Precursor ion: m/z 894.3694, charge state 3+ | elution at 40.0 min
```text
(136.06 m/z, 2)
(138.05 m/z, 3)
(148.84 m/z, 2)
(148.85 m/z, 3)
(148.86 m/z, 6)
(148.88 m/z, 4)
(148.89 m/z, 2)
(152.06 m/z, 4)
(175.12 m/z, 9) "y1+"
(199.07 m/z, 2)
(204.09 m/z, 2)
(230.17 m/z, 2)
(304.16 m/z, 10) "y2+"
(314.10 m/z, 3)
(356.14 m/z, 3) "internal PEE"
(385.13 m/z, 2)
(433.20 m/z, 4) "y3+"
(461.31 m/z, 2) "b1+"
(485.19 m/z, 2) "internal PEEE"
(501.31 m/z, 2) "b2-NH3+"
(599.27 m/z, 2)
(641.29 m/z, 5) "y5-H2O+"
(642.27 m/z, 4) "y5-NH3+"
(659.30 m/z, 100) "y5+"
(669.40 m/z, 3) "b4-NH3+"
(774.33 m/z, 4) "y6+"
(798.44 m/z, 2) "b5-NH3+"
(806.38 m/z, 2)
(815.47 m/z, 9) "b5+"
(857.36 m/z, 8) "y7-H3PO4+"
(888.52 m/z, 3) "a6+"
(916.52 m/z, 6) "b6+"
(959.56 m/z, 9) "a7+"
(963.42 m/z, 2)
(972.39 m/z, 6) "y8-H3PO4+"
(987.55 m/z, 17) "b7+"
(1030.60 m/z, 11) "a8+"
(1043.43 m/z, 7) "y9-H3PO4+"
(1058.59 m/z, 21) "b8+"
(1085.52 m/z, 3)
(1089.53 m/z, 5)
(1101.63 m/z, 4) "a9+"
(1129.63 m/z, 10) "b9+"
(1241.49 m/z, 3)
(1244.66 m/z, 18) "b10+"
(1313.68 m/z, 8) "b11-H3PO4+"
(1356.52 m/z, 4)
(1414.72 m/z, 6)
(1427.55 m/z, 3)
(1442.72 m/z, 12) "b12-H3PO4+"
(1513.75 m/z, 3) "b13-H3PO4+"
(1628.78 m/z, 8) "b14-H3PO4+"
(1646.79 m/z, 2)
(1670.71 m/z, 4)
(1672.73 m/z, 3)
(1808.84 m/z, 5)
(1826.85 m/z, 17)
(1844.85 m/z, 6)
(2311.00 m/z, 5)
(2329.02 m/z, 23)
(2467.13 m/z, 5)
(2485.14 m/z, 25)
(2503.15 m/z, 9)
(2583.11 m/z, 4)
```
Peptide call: (tmtpro)-RGPAETAAADS(ph)EADT(ph)DPEEER
Est. probability: 99%
Other candidates: none found
Theoretical neutral mass: 2680.0863 Da
Error: +0.0 ppm
Bonds covered: 12 of 20
Protein: F-box only protein 31 (Fbxo31, Q3TQF0)
Precursor neutral mass: 2680.086 Da
Order not fixed by the main ion series: G2-E5, S11-T15, P17-E18

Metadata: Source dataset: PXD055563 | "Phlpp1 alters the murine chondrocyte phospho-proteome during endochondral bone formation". Species of origin: Mus musculus. Sample conditions: material: chondrocytes; extract: phosphopeptide enriched (Fe-NTA); fraction: 10. Protease for the digest: trypsin. Tandem mass spectra were obtained on Orbitrap Fusion Lumos.